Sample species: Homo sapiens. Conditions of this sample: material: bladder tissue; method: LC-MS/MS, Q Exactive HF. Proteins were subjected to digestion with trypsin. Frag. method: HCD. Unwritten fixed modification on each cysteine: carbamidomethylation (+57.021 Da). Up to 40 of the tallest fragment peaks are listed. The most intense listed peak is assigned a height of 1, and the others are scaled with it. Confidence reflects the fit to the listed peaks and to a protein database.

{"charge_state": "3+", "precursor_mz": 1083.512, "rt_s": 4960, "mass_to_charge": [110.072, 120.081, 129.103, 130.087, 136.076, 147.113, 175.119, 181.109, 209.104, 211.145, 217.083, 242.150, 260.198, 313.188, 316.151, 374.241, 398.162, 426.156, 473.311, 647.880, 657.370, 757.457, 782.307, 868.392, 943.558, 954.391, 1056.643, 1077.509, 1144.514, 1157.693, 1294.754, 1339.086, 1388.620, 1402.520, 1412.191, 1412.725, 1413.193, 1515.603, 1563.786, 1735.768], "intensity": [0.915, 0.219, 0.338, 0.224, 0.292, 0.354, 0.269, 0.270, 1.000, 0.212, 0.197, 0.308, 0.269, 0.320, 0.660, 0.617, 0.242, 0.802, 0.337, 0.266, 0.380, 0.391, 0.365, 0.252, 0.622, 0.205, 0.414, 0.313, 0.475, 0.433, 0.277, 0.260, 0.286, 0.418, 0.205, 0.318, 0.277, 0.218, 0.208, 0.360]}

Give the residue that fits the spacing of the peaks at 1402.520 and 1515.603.
They sit 113.083 apart, and that matches leucine or isoleucine (L/I) (residue mass 113.084).

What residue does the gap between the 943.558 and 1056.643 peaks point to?
A residue mass of 113.084, that of leucine or isoleucine (L/I), matches the observed gap of 113.085.

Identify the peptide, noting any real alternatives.
1. HAGCPCVTASMDDIYFEHTISVGQVVNIK (0.99)

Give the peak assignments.
147.113 y1 +K; 260.198 y2 +I; 374.241 y3 +N; 473.311 y4 +V; 757.457 y7 +GQV; 943.558 y9 +SV; 1056.643 y10 +I; 1157.693 y11 +T; 1294.754 y12 +H; 647.880 y12²⁺; 1412.191 y25²⁺; 209.104 b2 +HA; 426.156 b4 +GC; 782.307 b7 +PCV; 954.391 b9 +TA; 1402.520 b13; 1515.603 b14 +I; 1339.086 b24²⁺; 1388.620 b25²⁺ +V; 129.103 y1-H2O; 130.087 y1-NH3; 181.109 a2; 398.162 a4; 1077.509 precursor-H2O³⁺; 313.188 int(VVN); 110.072 imm. H; 120.081 imm. F; 136.076 imm. Y

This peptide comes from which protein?
Acyl-coenzyme A thioesterase 11 (ACOT11, Q8WXI4), residues 84 to 112.

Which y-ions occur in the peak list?
y1, y2, y3, y4, y7, y9, y10, y11, y12 and y25.